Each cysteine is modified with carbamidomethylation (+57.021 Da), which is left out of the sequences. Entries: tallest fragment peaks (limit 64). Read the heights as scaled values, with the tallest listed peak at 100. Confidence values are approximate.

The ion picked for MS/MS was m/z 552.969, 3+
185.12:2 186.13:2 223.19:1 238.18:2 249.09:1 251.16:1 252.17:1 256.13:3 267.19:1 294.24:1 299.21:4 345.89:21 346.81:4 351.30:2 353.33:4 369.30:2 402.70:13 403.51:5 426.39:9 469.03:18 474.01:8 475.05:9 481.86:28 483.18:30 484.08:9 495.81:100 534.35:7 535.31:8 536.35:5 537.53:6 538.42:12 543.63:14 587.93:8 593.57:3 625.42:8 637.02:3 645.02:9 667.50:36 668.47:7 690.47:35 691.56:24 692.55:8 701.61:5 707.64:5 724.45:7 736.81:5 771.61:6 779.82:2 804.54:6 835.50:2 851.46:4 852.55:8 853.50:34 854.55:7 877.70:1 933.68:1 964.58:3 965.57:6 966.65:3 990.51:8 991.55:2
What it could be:
1. VTR[Label:13C(6)15N(4)]EEVEHIANLAR[Label:13C(6)15N(4)], confident
Modifications: a heavy SILAC label on R3 and a heavy SILAC label on R14; Calculated mass: 1655.8858 Da; Explained intensity: 51%; Backbone bonds with an ion: 8 of 13; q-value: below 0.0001; Protein match: Aspartyl/glutamyl-tRNA(Asn/Gln) amidotransferase subunit C (gatC, A6QIC9); Taxon: Staphylococcus aureus; Precursor neutral mass: 1655.885 Da
Explained peaks:
185.12: y1
256.13: y2
369.30: y3
402.70: y7²⁺
483.18: y4
484.08: y4 13C
495.81: b8²⁺
587.93: b10²⁺
625.42: b5
645.02: b11²⁺
667.50: y6
668.47: y6 13C
701.61: b12²⁺
724.45: b6
804.54: y7
835.50: b7-H2O
853.50: b7
854.55: b7 13C
990.51: b8
991.55: b8 13C

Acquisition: Species of origin: Staphylococcus aureus subsp. aureus str. Newman. Conditions of this sample: strain: Newman; material: cells; medium: chemically defined medium without methionine; treatment: methionine addition after methionine deprivation; dose: 10 mM methionine. Proteins were digested with trypsin. Fragment m/z values are accurate only to about 0.5.